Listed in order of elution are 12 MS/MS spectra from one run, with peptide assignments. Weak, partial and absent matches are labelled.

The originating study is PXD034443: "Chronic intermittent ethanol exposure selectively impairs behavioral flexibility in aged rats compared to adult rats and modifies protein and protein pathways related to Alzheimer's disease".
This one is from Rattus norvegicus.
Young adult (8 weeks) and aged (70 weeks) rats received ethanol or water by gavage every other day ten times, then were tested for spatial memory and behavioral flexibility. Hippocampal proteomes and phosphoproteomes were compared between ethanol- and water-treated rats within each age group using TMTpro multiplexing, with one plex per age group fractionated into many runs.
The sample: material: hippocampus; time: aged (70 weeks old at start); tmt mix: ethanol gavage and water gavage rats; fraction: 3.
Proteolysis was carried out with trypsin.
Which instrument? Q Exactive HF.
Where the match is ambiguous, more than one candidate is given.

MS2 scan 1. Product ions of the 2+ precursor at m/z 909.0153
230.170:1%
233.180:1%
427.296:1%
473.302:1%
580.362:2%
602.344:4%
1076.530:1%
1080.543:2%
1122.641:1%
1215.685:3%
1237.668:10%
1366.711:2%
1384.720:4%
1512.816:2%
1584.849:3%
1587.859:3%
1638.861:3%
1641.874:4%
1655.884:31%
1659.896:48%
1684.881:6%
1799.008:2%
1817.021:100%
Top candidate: [TMTpro]-YK[TMTpro]AEDEK[TMTpro] and a sodium ion in place of a proton (+21.982 Da), position not fixed by the fragments
Conf.: tentative
Fragment matches:
580.36 → y2
1237.67 → b5
1366.71 → b6
1817.02 → precursor

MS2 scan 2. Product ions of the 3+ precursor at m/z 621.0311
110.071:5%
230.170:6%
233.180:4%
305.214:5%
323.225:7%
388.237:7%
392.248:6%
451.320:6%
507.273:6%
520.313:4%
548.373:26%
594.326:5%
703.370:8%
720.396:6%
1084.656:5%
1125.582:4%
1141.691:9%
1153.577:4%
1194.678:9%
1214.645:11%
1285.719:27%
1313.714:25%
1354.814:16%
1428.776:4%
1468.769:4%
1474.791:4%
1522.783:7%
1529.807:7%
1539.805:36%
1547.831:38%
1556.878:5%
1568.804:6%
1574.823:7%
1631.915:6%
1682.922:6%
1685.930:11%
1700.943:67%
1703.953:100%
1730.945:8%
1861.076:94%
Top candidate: [TMTpro]-SN[Deamidated]GRPPTAGAVPK[TMTpro]
Conf.: firm
Molecular formula: C69[13C]14H139N19[15N]4O24 | Precursor error: +0.0 ppm | Explained intensity: 40% | Bond coverage: 6 of 12
Fragment matches:
305.21 → cleaved tag
392.25 → b1
451.32 → y1
507.27 → b2
548.37 → y2
703.37 → b4-NH3
720.40 → b4
1141.69 → y9
1214.65 → b10
1285.72 → a11
1313.71 → b11
1354.81 → y11
1861.08 → precursor

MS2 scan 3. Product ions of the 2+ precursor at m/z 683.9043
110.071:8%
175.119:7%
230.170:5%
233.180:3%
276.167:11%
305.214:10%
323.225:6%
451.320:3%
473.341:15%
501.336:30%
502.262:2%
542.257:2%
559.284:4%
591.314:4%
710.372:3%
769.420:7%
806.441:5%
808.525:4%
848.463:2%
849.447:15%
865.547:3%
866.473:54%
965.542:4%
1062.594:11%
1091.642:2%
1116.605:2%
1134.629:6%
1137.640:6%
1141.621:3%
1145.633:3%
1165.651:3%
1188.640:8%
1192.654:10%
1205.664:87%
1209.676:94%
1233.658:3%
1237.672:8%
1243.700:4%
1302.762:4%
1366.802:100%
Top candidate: [TMTpro]-PVPPLGPETR
Conf.: firm
Molecular formula: C56[13C]7H104N14[15N]2O17 | Precursor error: -0.0 ppm | Explained intensity: 50% | Bond coverage: 7 of 9
Fragment matches:
175.12 → y1
276.17 → y2
305.21 → cleaved tag
473.34 → a2
501.34 → b2
502.26 → y4
542.26 → y5-NH3
559.28 → y5
591.31 → int PPLGPE
769.42 → y7
808.53 → b5
848.46 → y8-H2O
849.45 → y8-NH3
865.55 → b6
866.47 → y8
965.54 → y9
1091.64 → b8
1366.80 → precursor

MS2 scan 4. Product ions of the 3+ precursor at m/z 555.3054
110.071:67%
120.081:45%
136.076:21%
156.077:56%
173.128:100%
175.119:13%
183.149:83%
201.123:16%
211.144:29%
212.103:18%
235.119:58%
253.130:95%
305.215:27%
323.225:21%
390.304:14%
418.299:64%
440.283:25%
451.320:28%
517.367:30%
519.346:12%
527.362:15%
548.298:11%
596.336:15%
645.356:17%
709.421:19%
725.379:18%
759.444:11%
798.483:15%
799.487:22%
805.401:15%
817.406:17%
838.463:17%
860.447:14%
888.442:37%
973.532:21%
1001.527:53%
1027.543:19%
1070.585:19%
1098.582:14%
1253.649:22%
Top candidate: [TMTpro]-ITAWYAEHRGR
Conf.: speculative
Other possibilities: [TMTpro]-ENQEVILEEVR isolated at M+2 - speculative
Fragment matches, taking the likeliest candidate:
110.07 → immonium H
136.08 → immonium Y
175.12 → y1
305.22 → cleaved tag
390.30 → a1
418.30 → b1
519.35 → b2
725.38 → y6
888.44 → y7

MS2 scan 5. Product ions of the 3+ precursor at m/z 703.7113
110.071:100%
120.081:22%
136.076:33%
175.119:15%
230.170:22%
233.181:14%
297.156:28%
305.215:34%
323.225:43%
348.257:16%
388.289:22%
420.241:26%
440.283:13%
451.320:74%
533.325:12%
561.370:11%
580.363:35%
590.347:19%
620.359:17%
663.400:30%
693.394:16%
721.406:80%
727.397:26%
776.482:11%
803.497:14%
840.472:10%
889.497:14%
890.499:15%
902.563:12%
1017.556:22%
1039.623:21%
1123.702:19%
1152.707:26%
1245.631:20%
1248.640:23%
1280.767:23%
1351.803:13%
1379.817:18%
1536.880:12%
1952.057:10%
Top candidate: [TMTpro]-DLSTPAQYSLM[Oxidation]EK[TMTpro] isolated at M+2
Conf.: good
Molecular formula: C80[13C]14H153N17[15N]4O30S | Explained intensity: 46% | Bond coverage: 9 of 12
Fragment matches:
136.08 → immonium Y
297.16 → int PAQ
305.22 → cleaved tag
420.24 → b1
451.32 → y1
533.33 → b2
580.36 → y2
620.36 → b3
663.40 → y3-CH4SO
721.41 → b4
727.40 → y3
776.48 → y4-CH4SO
889.50 → b6
890.50 → b6 iso1
1017.56 → b7

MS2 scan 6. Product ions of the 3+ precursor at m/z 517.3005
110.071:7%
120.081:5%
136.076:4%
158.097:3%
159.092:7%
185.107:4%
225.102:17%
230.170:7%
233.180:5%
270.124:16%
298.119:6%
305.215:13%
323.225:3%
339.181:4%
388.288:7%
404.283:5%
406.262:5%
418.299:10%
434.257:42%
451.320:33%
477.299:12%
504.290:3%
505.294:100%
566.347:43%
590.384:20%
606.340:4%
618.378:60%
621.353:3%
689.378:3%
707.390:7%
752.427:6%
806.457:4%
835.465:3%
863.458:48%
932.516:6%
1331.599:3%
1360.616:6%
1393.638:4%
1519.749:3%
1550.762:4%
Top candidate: [TMTpro]-EALPT[Dehydrated]WDK[TMTpro]
Conf.: good
Molecular formula: C60[13C]14H114N12[15N]4O19 | Precursor error: -0.0 ppm | Explained intensity: 67% | Bond coverage: 7 of 7
Fragment matches:
159.09 → immonium W
270.12 → int T[Dehydrated]W
305.22 → cleaved tag
406.26 → a1
434.26 → b1
451.32 → y1
477.30 → a2
505.29 → b2
566.35 → y2
590.38 → a3
618.38 → b3
752.43 → y3
835.47 → y4
932.52 → y5

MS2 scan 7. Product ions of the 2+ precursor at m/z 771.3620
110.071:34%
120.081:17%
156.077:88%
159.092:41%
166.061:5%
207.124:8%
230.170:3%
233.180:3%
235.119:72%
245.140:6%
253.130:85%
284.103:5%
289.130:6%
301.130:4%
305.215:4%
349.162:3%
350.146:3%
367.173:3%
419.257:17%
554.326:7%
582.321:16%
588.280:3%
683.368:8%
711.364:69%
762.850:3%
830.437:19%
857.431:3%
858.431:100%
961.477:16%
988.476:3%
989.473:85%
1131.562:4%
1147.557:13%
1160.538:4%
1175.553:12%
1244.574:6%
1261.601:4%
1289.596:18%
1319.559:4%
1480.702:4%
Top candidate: [TMTpro]-NYEFMWNPH
Conf.: firm
Molecular formula: C66[13C]7H97N15[15N]2O18S | Precursor error: +0.0 ppm | Explained intensity: 92% | Bond coverage: 8 of 8
Fragment matches:
110.07 → immonium H
120.08 → immonium F
156.08 → y1
159.09 → immonium W
235.12 → y2-H2O
253.13 → y2
301.13 → int WN
305.22 → cleaved tag
349.16 → y3-H2O
350.15 → y3-NH3
367.17 → y3
419.26 → b1
554.33 → a2
582.32 → b2
683.37 → a3
711.36 → b3
762.85 → precursor-NH3++
830.44 → a4
858.43 → b4
961.48 → a5
989.47 → b5
1147.56 → a6
1175.55 → b6
1261.60 → a7
1289.60 → b7

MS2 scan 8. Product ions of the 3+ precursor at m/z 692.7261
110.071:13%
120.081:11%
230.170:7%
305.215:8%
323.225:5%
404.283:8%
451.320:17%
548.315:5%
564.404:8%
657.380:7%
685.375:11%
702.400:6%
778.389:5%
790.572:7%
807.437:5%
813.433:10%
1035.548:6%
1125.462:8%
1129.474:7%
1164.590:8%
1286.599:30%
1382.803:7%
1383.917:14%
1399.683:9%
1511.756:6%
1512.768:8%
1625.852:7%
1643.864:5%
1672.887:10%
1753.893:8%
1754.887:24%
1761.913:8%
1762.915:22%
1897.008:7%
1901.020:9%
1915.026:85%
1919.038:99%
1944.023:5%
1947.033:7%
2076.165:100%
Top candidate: [TMTpro]-VAQSLC[Carbamidomethyl]GEDLIIK[TMTpro] with a sodium ion in place of a proton (+21.982 Da) (unlocalised)
Conf.: tentative
Fragment matches:
305.22 → cleaved tag
404.28 → b1
451.32 → y1
564.40 → y2
685.38 → y9-NH3++
790.57 → y4
1286.60 → b9
1399.68 → b10
1512.77 → b11
1625.85 → b12
1672.89 → y12
2076.17 → precursor

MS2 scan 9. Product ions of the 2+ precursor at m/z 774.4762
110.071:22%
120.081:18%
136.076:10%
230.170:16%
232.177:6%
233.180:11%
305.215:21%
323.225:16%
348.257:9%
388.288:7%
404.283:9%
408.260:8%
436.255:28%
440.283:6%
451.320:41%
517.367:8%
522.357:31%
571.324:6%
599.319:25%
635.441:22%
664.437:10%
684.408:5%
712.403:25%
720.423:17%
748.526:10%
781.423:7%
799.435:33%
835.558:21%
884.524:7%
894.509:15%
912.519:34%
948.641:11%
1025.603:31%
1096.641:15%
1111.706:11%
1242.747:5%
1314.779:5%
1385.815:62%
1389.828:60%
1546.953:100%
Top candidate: [TMTpro]-MYLSLIAK[TMTpro] isolated at M+1
Conf.: good
Molecular formula: C60[13C]14H125N11[15N]4O17S | Explained intensity: 64% | Bond coverage: 7 of 7
Fragment matches:
136.08 → immonium Y
305.22 → cleaved tag
408.26 → a1
436.26 → b1
451.32 → y1
522.36 → y2
571.32 → a2
599.32 → b2
635.44 → y3
684.41 → a3
712.40 → b3
748.53 → y4
781.42 → b4-H2O
799.44 → b4
835.56 → y5
884.52 → a5
894.51 → b5-H2O
912.52 → b5
948.64 → y6
1025.60 → b6
1096.64 → b7
1111.71 → y7
1546.95 → precursor

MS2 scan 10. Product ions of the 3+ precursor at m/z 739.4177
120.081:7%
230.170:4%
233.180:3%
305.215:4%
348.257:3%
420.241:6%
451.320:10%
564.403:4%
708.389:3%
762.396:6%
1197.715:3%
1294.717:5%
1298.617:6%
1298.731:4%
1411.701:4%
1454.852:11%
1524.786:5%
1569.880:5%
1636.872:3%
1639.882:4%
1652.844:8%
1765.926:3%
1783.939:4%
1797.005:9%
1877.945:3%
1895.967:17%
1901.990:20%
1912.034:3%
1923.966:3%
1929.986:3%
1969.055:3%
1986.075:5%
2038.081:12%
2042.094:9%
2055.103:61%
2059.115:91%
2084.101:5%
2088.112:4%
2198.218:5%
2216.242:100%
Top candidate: [TMTpro]-DQVDSAVQELLQLK[TMTpro] with a sodium ion in place of a proton (+21.982 Da) (unlocalised)
Conf.: good
Fragment matches:
305.22 → cleaved tag
420.24 → b1
451.32 → y1
564.40 → y2
762.40 → b4
1197.72 → y7
1298.62 → b9
1411.70 → b10
1454.85 → y10
1524.79 → b11
1569.88 → y11
1652.84 → b12
1765.93 → b13
1797.01 → y13
2216.24 → precursor

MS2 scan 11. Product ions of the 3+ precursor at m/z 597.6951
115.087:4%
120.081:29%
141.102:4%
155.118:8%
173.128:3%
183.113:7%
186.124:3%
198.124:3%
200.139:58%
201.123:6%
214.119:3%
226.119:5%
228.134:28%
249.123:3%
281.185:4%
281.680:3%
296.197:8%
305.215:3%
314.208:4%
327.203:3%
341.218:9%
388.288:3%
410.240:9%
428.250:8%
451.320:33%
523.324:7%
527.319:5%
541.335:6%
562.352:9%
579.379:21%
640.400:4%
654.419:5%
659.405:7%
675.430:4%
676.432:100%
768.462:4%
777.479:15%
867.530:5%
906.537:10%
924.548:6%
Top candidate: NIISLLNVFTPQK[TMTpro]
Conf.: firm
Molecular formula: C77[13C]7H140N18[15N]2O22 | Precursor error: +0.5 ppm | Explained intensity: 92% | Bond coverage: 11 of 12
Fragment matches:
120.08 → immonium F
173.13 → int IS-CO
183.11 → int IS-H2O
186.12 → int NV-CO
198.12 → int PQ-CO
200.14 → a2
201.12 → int IS
214.12 → int NV
226.12 → int PQ
228.13 → b2
249.12 → int FT
281.68 → y2-NH3++
296.20 → int IIS-H2O
305.22 → cleaved tag
314.21 → int IIS
327.20 → int LNV
341.22 → b3
410.24 → b4-H2O
428.25 → b4
451.32 → y1
523.32 → b5-H2O
541.34 → b5
562.35 → y2-NH3
579.38 → y2
654.42 → b6
659.41 → y3-NH3
676.43 → y3
768.46 → b7
777.48 → y4
867.53 → b8
906.54 → y5-H2O
924.55 → y5

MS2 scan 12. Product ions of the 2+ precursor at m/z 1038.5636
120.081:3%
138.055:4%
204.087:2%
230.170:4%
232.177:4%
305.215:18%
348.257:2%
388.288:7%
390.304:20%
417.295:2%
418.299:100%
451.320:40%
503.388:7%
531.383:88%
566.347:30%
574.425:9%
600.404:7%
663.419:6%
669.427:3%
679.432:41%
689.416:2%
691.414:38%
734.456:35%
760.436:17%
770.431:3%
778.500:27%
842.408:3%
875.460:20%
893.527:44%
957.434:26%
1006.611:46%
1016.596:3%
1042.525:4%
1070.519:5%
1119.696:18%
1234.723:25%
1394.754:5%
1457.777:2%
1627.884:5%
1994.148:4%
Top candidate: [TMTpro]-LIC[Carbamidomethyl]C[Trioxidation]DILDVLDK[TMTpro]
Conf.: good
Molecular formula: C77[13C]14H156N16[15N]4O29S2 | Precursor error: -0.6 ppm | Explained intensity: 80% | Bond coverage: 11 of 11
Fragment matches:
305.22 → cleaved tag
390.30 → a1
418.30 → b1
451.32 → y1
503.39 → a2
531.38 → b2
566.35 → y2
663.42 → a3
679.43 → y3
691.41 → b3
778.50 → y4
842.41 → b4
893.53 → y5
957.43 → b5
1006.61 → y6
1042.53 → a6
1070.52 → b6
1119.70 → y7
1234.72 → y8